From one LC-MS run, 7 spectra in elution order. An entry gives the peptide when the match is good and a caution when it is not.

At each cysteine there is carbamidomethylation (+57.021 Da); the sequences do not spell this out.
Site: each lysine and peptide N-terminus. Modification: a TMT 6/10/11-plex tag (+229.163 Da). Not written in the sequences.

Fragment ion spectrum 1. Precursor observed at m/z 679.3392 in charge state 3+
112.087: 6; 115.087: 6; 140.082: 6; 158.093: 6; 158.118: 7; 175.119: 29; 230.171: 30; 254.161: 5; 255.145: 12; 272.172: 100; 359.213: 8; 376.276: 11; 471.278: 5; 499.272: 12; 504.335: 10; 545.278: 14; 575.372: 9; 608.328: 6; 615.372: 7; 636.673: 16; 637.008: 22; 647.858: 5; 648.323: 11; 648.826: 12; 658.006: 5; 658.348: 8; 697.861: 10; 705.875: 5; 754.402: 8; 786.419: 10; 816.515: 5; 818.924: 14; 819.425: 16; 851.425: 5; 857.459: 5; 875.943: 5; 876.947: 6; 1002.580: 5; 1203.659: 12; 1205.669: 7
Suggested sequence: GM(+15.99)ETRPM(+15.99)ETEVLEPR (confidence 0.60)
Measured neutral mass: 2034.996 Da
Peak labels:
272.172,y2
230.171,intact tag
175.119,y1
255.145,y2-NH3
499.272,b3-CH4SO
112.087,imm. R-NH3
158.093,y1-NH3
658.006,prec-CH4SO 3+
254.161,y2-H2O

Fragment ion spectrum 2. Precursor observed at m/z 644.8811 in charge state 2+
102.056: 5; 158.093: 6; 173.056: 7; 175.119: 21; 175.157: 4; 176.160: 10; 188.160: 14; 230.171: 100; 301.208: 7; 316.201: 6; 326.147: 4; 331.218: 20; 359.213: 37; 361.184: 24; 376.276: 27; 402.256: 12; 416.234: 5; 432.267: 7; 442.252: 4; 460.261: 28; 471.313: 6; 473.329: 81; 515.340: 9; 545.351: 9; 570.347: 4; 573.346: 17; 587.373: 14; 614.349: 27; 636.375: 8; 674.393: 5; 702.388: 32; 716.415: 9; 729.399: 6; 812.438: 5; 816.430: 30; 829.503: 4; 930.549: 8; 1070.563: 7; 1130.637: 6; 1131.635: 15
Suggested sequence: ETLENPK (confidence 0.99)
Calculated monoisotopic mass: 1287.7440 Da
Share of listed intensity explained: 68%
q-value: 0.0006
Measured neutral mass: 1287.748 Da
Peak labels:
230.171,intact tag
473.329,y2
359.213,b1
702.388,b4
816.430,b5
460.261,b2
376.276,y1
331.218,a1
573.346,b3
587.373,y3
716.415,y4
545.351,a3
930.549,y6
432.267,a2
674.393,a4
102.056,imm. E
829.503,y5
570.347,y3-NH3
442.252,b2-H2O

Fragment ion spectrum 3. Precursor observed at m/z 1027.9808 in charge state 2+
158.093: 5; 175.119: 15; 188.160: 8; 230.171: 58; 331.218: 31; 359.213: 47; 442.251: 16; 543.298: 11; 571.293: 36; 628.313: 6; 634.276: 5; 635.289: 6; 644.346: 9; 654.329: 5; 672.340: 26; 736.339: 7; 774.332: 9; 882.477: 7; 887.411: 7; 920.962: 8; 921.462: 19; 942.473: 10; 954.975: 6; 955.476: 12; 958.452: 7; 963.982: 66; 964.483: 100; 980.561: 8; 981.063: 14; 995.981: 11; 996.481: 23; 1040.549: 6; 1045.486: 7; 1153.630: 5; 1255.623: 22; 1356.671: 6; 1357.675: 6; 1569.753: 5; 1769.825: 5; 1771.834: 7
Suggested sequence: EM(+15.99)ETPLSALGM(+15.99)QNGCR (confidence 0.90)
Calculated monoisotopic mass: 2053.9434 Da
Share of listed intensity explained: 55%
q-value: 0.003
Protein match: BAG family molecular chaperone regulator 1 (Bag1, Q60739)
Taxon: Mus musculus
Measured neutral mass: 2053.947 Da
Peak labels:
230.171,intact tag
359.213,b1
571.293,b3-CH4SO
331.218,a1
672.340,b4-CH4SO
996.481,prec-CH4SO 2+ iso1
1255.623,y12-CH4SO
442.251,b2-CH4SO
175.119,y1
995.981,prec-CH4SO 2+
774.332,y7-CH4SO
736.339,b4
1045.486,y10-CH4SO
882.477,b6-CH4SO
887.411,y8-CH4SO
958.452,y9-CH4SO
1357.675,y13-CH4SO iso1
1356.671,y13-CH4SO
635.289,b3
1040.549,b8-CH4SO
158.093,y1-NH3
1153.630,b9-CH4SO
634.276,y5

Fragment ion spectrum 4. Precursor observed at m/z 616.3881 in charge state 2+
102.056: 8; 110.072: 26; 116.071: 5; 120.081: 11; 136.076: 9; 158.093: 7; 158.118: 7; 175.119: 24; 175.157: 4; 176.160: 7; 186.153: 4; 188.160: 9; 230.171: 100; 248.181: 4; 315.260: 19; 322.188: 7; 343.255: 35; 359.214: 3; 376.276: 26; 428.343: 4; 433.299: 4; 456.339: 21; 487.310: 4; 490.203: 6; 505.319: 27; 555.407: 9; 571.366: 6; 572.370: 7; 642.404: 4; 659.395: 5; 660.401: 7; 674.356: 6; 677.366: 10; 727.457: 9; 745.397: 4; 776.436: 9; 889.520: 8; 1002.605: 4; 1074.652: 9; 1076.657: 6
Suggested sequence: LLVGDEK (confidence 0.98)
Calculated monoisotopic mass: 1230.7589 Da
Share of listed intensity explained: 60%
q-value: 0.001
Protein match: WD repeat- and FYVE domain-containing protein 4 (Wdfy4, E9Q2M9)
Taxon: Mus musculus
Measured neutral mass: 1230.762 Da
Peak labels:
230.171,intact tag
343.255,b1
505.319,y2
376.276,y1
456.339,b2
315.260,a1
677.366,y4
727.457,b5
776.436,y5
555.407,b3
889.520,y6
102.056,imm. E
428.343,a2
487.310,y2-H2O

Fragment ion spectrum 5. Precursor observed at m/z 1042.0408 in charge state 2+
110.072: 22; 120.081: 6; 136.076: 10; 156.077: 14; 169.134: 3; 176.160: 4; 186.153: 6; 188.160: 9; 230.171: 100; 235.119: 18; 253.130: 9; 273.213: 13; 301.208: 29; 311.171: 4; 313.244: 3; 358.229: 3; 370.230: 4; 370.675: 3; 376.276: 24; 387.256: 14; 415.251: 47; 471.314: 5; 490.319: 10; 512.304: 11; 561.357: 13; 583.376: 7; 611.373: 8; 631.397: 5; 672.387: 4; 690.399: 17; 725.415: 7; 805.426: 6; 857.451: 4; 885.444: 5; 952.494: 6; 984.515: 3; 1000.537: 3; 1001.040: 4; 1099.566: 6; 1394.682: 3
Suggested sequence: ANPVNCVFFDEANK (confidence 0.99)
Calculated monoisotopic mass: 2082.0610 Da
Share of listed intensity explained: 73%
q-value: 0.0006
Protein match: Regulator of MON1-CCZ1 complex (Rmc1, Q8VC42)
Taxon: Mus musculus
Measured neutral mass: 2082.067 Da
Peak labels:
230.171,intact tag
415.251,b2
301.208,b1
376.276,y1
690.399,y4
387.256,a2
273.213,a1
561.357,y3
512.304,b3
490.319,y2
611.373,b4
583.376,a4
725.415,b5
952.494,y6
1099.566,y7
805.426,y5
120.081,imm. F
885.444,b6
672.387,y4-H2O
857.451,a6
311.171,internal NPV
984.515,b7

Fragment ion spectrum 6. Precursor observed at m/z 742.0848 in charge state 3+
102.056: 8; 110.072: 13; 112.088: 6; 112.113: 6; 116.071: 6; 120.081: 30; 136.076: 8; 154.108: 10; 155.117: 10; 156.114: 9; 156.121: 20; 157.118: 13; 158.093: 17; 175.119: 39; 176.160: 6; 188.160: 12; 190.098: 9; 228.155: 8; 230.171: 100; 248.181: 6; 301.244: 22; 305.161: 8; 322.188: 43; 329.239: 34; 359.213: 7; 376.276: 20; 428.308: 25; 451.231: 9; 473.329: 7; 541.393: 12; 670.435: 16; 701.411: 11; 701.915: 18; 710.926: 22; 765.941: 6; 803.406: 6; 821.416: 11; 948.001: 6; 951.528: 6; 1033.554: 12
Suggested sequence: VVIEFNKDQLEEFR (confidence 0.99)
Calculated monoisotopic mass: 2223.2305 Da
Share of listed intensity explained: 61%
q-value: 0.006
Protein match: Myosin light chain 6B (Myl6b, Q8CI43)
Taxon: Mus musculus
Measured neutral mass: 2223.233 Da
Peak labels:
230.171,intact tag
322.188,y2
175.119,y1
329.239,b1
120.081,imm. F
428.308,b2
301.244,a1
158.093,y1-NH3
670.435,b4
541.393,b3
821.416,y6
451.231,y3
305.161,y2-NH3
102.056,imm. E
112.088,imm. R-NH3
803.406,y6-H2O

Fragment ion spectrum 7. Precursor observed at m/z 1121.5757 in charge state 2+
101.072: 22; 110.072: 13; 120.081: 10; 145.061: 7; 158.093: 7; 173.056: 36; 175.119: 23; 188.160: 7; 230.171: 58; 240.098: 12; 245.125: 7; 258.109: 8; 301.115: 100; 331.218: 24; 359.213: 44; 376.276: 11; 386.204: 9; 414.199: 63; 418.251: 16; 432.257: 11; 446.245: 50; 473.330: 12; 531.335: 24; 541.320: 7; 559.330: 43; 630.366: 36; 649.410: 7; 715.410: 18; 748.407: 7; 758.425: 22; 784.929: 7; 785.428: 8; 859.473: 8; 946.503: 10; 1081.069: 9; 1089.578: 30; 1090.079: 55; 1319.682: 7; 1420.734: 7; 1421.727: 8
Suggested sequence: ESLAQTSSSITESLM(+15.99)GISR (confidence 0.99)
Calculated monoisotopic mass: 2241.1361 Da
Share of listed intensity explained: 62%
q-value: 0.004
Protein match: Vesicle transport protein SEC20 (Bnip1, Q6QD59)
Taxon: Mus musculus
Measured neutral mass: 2241.137 Da
Peak labels:
230.171,intact tag
1090.079,prec-CH4SO 2+ iso1
446.245,b2
359.213,b1
559.330,b3
630.366,b4
1089.578,prec-CH4SO 2+
531.335,a3
331.218,a1
175.119,y1
758.425,b5
101.072,imm. Q
715.410,y7-CH4SO
418.251,a2
432.257,y4
946.503,b7
859.473,b6
1421.727,y14-CH4SO iso1
1420.734,y14-CH4SO
245.125,y2-NH3
158.093,y1-NH3
1319.682,y13-CH4SO
541.320,b3-H2O

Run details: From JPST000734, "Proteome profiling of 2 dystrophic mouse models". Sample from Mus musculus. Conditions of this sample: strain: C57BL/6 background; material: tibialis anterior muscle; health: mixed: healthy and Duchenne muscular dystrophy models; time: 16 weeks of age; multiplexed genotypes: wild type, mdx, mdx52 (3 mice each); fraction: IEF fraction 46. The proteins underwent trypsin digestion. The peptide ions were fragmented by HCD; the mass spectrometer was Q Exactive.